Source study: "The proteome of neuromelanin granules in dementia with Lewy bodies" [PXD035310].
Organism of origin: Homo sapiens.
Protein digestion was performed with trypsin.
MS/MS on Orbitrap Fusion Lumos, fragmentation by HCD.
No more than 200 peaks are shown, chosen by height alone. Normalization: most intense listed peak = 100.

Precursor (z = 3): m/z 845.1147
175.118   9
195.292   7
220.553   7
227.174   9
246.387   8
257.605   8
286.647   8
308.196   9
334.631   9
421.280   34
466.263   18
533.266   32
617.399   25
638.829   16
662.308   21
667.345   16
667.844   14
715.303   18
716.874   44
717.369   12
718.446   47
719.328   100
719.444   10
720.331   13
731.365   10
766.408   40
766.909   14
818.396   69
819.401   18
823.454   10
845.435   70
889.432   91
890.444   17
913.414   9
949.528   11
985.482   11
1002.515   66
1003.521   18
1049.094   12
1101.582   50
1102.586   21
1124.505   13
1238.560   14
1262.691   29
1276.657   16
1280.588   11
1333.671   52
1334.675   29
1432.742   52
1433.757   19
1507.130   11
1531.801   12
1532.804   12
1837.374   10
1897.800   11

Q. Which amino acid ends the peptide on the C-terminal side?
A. Arginine, symbol R.

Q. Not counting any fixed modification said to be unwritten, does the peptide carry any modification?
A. Yes, it bears oxidation on M10.

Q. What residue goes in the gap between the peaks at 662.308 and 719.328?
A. The gap equals 57.020 and corresponds to glycine (G), which has a residue mass of 57.021.

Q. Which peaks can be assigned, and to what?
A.
ion	m/z
y7	719.33
y9	889.43
y8	818.40
y10	1002.52
b14	1333.67
b15	1432.74
y11	1101.58
b7	718.45
b4	421.28
y5	533.27
b14 isotope	1334.68
b6	617.40
y11 isotope	1102.59
y6	662.31
b15 isotope	1433.76
y10 isotope	1003.52
y8 isotope	819.40
b13	1276.66
y7 isotope	720.33
b16	1531.80
b16 isotope	1532.80
y10-NH3	985.48
b7 isotope	719.44
y1	175.12
b3	308.20

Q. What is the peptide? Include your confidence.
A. LPPLPVTPGM[Oxidation]EGAGVVIAVGEGVSDR (prob. 0.90); PLPLPVTPGM[Oxidation]EGAGVVIAVGEGVSDR (prob. 0.10)
The peaks leave doubt about the order of one residue pair.

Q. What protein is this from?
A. Synaptic vesicle membrane protein VAT-1 homolog (VAT1, Q99536), residues 103 to 128.

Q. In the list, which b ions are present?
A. b3, b4, b6, b7, b13, b14, b15 and b16.

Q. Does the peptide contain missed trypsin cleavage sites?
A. Zero.